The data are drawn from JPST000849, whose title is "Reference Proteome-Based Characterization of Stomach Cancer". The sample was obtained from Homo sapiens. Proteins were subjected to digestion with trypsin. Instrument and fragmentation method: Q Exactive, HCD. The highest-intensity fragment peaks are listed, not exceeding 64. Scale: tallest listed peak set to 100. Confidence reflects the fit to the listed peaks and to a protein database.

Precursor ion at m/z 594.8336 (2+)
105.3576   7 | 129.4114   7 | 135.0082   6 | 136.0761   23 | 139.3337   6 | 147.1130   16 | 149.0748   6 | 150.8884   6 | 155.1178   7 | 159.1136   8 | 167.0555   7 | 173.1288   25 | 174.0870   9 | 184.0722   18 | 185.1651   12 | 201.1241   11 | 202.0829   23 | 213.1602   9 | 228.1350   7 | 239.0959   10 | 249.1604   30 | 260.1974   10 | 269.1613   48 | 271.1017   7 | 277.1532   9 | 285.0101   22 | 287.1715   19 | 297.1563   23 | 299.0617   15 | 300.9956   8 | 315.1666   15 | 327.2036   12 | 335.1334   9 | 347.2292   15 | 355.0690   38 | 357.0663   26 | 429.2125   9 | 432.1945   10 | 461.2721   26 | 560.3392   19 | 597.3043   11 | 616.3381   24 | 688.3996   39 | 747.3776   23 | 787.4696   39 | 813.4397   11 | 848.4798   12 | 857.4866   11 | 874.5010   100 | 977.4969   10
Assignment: GGSISVQVNSIK (confidence 99%)
Formula: C50H89N15O18; Precursor mass error: +1.4 ppm; Intensity explained: 50%; Backbone bonds with an ion: 9 of 11; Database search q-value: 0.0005; Precursor neutral mass: 1187.653 Da; Order taken from the database: G1-S3
Assigned peaks: y1 at 147.11 | SI-CO internal at 173.13 | a3 at 174.09 | b3-H2O at 184.07 | SI internal at 201.12 | b3 at 202.08 | VQ internal at 228.14 | y2 at 260.20 | a4 at 287.17 | b4-H2O at 297.16 | b4 at 315.17 | VQV internal at 327.20 | y3 at 347.23 | QVNS internal at 429.21 | y4 at 461.27 | y5 at 560.34 | y6 at 688.40 | y7 at 787.47 | y8 at 874.50